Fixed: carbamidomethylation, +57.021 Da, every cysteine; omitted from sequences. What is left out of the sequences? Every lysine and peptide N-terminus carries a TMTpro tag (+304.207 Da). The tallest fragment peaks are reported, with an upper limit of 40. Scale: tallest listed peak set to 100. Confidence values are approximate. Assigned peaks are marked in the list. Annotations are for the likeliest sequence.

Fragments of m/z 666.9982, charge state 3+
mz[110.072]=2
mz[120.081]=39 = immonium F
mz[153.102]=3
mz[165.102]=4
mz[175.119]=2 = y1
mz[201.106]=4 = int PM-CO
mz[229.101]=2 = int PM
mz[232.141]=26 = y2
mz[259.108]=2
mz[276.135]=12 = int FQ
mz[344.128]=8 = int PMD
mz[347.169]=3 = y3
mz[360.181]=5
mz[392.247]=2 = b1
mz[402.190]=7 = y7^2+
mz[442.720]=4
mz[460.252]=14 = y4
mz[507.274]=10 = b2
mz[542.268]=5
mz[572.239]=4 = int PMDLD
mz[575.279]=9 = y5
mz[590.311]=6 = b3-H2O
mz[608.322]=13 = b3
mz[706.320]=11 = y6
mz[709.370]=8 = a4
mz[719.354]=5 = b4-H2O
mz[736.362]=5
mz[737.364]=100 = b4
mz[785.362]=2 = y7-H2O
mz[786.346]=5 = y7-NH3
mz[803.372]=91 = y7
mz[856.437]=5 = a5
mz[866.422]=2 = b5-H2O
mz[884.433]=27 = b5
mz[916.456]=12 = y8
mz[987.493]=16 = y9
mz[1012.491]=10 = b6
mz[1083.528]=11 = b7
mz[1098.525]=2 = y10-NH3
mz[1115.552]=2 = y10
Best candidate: SDTEFQALPMDLDGR - almost certain, 99%
Modified residues: only the fixed ones | Molecular formula: C79[13C]7H136N20[15N]2O30S | Monoisotopic mass: 1997.9689 Da | Mass error: +1.9 ppm | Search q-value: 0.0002 | Source protein: Integrin alpha-7 (Itga7, Q61738) | Protein's organism: Mus musculus | Termini: one end was not made by the enzyme | Order not fixed by the main ion series: none

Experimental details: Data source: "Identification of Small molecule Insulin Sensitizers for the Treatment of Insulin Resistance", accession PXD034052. Organism: Mus musculus. The sample: multiplex: pooled TMTpro-16plex channels of mixed experimental conditions. Proteins were digested with trypsin. These are HCD spectra acquired on Orbitrap Eclipse.